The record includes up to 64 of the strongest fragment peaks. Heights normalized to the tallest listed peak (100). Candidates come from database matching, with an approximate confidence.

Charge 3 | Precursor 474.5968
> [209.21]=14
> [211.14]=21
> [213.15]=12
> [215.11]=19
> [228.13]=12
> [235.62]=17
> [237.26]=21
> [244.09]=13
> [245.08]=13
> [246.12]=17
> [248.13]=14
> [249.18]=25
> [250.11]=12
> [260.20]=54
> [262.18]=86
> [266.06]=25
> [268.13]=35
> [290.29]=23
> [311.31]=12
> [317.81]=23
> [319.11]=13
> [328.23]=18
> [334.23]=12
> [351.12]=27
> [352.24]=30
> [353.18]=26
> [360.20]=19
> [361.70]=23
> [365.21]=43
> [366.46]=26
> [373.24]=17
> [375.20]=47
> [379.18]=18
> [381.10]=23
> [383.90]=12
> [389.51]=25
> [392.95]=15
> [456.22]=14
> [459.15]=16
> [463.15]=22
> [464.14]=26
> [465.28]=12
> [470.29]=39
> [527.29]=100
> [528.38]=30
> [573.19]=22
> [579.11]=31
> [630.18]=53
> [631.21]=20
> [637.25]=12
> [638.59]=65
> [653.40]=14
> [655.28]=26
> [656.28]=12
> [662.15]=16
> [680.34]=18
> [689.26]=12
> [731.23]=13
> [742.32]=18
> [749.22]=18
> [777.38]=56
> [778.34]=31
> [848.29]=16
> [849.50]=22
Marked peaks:
y2: 260.20
y3: 373.24
y4: 470.29
y5: 527.29
y6: 655.28
y6 2+: 328.23
y7: 742.32
b2: 228.13
b3: 365.21
b4: 464.14
b5: 579.11
b5 2+: 290.29
b6: 680.34
b12 2+: 638.59
b7-H2O 2+: 375.20
y5 iso1: 528.38
y6 iso1: 656.28
Possible sequences:
1. VQHVDTSQGPLLK - confident, 99%
Modified residues: none
Elemental formula: C62H104N18O20
Precursor error: +0.8 ppm
Share of listed intensity explained: 36%
Backbone bonds with an ion: 11 of 12
Protein match: UPF0699 transmembrane protein YdbS (ydbS, P96615)
Precursor neutral mass: 1420.769 Da
Order not shown by the fragments: V1-Q2

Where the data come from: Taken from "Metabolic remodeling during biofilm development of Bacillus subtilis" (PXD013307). The specimen is from Bacillus subtilis subsp. subtilis NCIB 3610 = ATCC 6051 = DSM 10. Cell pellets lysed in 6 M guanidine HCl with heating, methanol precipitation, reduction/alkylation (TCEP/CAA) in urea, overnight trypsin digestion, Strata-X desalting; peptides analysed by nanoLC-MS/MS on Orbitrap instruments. Proteolysis: trypsin. MS2 fragmentation method: HCD. Low-resolution MS/MS; allow 0.5 m/z on fragment masses.